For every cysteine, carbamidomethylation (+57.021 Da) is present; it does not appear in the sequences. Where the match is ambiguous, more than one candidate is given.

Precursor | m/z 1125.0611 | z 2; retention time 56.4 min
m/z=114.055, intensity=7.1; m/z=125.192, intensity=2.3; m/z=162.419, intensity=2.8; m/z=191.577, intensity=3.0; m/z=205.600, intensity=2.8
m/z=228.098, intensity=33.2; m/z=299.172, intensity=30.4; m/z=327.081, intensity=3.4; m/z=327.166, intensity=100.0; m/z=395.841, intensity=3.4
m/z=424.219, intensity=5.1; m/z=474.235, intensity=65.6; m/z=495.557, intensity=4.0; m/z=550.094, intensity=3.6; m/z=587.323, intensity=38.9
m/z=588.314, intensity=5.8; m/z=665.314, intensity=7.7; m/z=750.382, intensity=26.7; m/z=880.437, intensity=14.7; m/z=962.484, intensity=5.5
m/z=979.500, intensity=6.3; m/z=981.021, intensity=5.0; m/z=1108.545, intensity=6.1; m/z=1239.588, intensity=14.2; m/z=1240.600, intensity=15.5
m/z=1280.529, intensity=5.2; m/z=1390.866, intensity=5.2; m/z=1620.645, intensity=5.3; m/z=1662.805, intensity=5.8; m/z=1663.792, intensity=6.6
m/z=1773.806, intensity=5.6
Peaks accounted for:
327.166: b3
474.235: b4
587.323: b5
228.098: b2
299.172: a3
750.382: b6
1240.600: y11 isotope
880.437: y8
1239.588: y11
665.314: y6
114.055: b1
979.500: y9
1108.545: y10
1662.805: y14
962.484: y9-NH3
Shortlist: {"[Acetyl]-ANVFIYFIMEVSKSSSQEK": "99%"}
Error: -0.4 ppm
Matched intensity: 85%
Cleavages seen: 11 of 18
Protein: N-acetyllactosaminide beta-1,3-N-acetylglucosaminyltransferase 2 (B3GNT2, Q9NY97)
Position in protein: 17-35
Residues whose order the peaks leave open: F7-I8, S12-K13, S14-K19

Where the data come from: Taxonomy: Homo sapiens. Fragmented by HCD.